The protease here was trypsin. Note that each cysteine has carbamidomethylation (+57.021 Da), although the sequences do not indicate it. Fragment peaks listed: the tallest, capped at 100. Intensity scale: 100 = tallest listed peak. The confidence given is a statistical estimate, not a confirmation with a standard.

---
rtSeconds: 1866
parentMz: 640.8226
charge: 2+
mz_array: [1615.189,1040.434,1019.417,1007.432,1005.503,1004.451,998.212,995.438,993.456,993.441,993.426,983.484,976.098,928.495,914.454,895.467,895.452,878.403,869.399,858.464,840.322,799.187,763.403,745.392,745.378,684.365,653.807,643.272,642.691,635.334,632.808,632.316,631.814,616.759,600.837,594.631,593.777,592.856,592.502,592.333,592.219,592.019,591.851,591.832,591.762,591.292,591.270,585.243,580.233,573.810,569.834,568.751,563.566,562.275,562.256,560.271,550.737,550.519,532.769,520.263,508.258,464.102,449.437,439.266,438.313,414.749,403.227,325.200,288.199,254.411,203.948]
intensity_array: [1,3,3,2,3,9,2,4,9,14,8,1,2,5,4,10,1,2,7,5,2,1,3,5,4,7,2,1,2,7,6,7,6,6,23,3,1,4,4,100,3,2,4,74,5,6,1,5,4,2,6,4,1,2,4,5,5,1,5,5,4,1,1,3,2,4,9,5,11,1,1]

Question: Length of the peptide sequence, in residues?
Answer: Residue count: 11.

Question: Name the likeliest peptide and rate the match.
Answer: RVS(ph)LVGADDLR (prob. 0.99)

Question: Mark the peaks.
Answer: 288.20 y2, 325.20 b3-H3PO4, 403.23 y3, 591.83 p-H3PO4^2, 631.81 p-H2O^2, 632.32 p-NH3^2, 635.33 b5, 745.38 y7, 858.46 y8, 878.40 b8, 895.47 b9-H3PO4, 993.44 b9, 1007.43 y9-H2O